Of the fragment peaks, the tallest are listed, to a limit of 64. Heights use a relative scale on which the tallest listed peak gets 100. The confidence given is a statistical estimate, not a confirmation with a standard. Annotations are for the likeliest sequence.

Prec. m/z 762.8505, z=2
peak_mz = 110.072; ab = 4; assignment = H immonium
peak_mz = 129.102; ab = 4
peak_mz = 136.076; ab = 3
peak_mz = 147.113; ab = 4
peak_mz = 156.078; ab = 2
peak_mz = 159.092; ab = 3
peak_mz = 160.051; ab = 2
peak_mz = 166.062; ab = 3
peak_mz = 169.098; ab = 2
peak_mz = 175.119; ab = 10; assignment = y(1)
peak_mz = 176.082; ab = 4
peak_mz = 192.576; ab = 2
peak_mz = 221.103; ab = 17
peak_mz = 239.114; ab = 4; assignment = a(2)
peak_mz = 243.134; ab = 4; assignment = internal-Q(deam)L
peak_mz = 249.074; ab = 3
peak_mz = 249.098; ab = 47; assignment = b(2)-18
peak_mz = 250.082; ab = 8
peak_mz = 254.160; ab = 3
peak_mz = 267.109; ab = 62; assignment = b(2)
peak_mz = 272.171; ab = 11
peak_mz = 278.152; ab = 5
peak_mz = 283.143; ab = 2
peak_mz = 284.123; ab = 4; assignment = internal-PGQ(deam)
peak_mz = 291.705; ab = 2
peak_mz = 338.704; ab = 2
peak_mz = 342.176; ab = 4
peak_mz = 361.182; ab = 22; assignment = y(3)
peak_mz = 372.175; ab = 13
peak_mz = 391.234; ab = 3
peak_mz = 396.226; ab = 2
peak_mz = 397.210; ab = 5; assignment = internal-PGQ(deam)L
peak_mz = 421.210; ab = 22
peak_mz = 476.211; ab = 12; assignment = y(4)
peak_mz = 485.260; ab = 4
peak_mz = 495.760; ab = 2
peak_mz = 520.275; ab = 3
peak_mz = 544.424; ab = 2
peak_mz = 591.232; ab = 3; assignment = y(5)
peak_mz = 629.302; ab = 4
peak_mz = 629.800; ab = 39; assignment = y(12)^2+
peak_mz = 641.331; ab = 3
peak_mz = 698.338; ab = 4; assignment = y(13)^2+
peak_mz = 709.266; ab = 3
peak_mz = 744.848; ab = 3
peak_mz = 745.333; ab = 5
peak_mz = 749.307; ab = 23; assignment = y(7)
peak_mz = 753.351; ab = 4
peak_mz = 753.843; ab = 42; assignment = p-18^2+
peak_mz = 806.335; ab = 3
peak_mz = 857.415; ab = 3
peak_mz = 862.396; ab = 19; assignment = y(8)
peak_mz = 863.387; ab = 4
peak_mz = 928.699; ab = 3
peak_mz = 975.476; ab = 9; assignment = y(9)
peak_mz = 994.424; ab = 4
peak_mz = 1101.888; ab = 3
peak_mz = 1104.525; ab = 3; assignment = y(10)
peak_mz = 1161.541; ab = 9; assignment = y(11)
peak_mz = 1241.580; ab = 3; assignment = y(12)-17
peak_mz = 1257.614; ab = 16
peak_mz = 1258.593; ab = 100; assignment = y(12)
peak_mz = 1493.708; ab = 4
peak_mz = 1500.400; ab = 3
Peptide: EHPGQ(deam)LLSADDGER
Assignment confidence: 99%
Modified residues: deamidation on Q5
Molecular formula: C62H97N19O26
Calculated mass: 1523.6852 Da
Precursor mass error: +0.8 ppm
Intensity explained: 67%
Bond coverage: 11 of 13
From protein: Protein naked cuticle homolog 2 (NKD2, Q969F2)
Neutral mass: 1523.686 Da
Order taken from the database: S8-A9, G12-E13

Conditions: Sample from Homo sapiens. The proteins underwent trypsin digestion. Fragmentation: HCD.